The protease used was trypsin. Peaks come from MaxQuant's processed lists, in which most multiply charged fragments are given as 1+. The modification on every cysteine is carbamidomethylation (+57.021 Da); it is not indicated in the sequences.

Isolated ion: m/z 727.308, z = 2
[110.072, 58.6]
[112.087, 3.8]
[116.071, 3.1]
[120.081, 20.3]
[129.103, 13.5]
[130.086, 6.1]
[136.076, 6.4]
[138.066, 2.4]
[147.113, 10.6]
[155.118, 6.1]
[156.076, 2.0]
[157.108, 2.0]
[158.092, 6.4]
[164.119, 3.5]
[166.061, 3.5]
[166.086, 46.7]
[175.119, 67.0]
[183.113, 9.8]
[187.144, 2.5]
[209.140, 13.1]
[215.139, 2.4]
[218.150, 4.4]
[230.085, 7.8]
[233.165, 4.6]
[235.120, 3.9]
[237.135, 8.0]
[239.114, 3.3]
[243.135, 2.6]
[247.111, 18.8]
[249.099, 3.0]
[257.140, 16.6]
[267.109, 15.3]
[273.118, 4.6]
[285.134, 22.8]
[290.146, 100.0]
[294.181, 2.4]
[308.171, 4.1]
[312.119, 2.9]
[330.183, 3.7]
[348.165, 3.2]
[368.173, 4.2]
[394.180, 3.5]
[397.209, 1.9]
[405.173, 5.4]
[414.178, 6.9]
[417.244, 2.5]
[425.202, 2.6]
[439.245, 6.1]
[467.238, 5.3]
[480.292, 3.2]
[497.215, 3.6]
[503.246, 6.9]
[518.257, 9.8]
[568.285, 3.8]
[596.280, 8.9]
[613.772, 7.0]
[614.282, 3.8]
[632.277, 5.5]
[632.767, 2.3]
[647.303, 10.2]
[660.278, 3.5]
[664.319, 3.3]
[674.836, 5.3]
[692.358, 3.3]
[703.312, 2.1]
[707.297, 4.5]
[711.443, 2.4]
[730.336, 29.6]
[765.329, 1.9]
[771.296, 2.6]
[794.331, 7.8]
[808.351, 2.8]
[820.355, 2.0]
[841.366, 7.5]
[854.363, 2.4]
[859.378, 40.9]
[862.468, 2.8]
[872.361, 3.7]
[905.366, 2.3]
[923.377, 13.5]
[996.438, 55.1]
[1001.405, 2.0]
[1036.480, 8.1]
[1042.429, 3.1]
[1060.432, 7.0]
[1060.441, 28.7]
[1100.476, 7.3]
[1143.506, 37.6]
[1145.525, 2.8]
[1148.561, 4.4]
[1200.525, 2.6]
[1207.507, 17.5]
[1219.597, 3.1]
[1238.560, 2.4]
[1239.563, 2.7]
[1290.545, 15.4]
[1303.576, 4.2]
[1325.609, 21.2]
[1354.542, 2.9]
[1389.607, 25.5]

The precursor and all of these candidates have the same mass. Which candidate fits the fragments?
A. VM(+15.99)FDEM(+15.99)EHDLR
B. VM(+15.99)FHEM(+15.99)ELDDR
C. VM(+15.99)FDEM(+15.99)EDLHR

B
b and y ions matched: 6 for A, 13 for B and 6 for C.

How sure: 0.99
Assignments:
y1	175.119
y2	290.146
y3	405.173
y4	518.257
y5	647.303
y6	794.331
y7	923.377
y8	1060.441
y9	1207.507
y10	1354.542
b2	247.111
b3	394.180
b5	660.278
y1-H2O	157.108
y1-NH3	158.092
y2-NH3	273.118
y6-CH4SO	730.336
y7-CH4SO	859.378
y7-H2O	905.366
y8-CH4SO	996.438
y8-H2O	1042.429
y9-CH4SO	1143.506
y10-CH4SO	1290.545
b2-CH4SO	183.113
b3-CH4SO	330.183
b4-CH4SO	467.238
b5-CH4SO	596.280
b7-CH4SO	872.361
b9-CH4SO	1100.476
int. FHE	414.178
imm(H)	110.072
imm(R-NH3)	112.087
imm(F)	120.081